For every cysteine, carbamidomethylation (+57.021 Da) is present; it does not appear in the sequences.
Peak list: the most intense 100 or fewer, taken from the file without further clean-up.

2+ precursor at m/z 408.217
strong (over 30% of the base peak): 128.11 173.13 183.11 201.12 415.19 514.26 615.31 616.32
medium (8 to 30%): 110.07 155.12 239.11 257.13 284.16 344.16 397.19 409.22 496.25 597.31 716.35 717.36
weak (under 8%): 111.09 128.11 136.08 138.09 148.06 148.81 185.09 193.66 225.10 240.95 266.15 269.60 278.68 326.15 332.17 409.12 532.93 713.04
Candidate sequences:
- VTTVASHT (99%)
Mods: none
Explained intensity: 80%
Cleavages seen: 6 of 7
Protein match: Clusterin (CLU, P10909)
Species: Homo sapiens
Precursor neutral mass: 814.419 Da
Peak annotations:
- a2, 173.13
- y6, 615.31
- y4, 415.19
- b2, 201.12
- y5, 514.26
- b2-H2O, 183.11
- y6 13C, 616.32
- y6-H2O, 597.31
- y2, 257.13
- y4-H2O, 397.19
- y2-H2O, 239.11
- y5-H2O, 496.25
- b3-H2O, 284.16
- y3, 344.16
- y7, 716.35
- imm. H, 110.07
- y7 13C, 717.36
- y3-H2O, 326.15
- internal SH, 225.10

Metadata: Derived from Homo sapiens. Note that fragmentation was by HCD.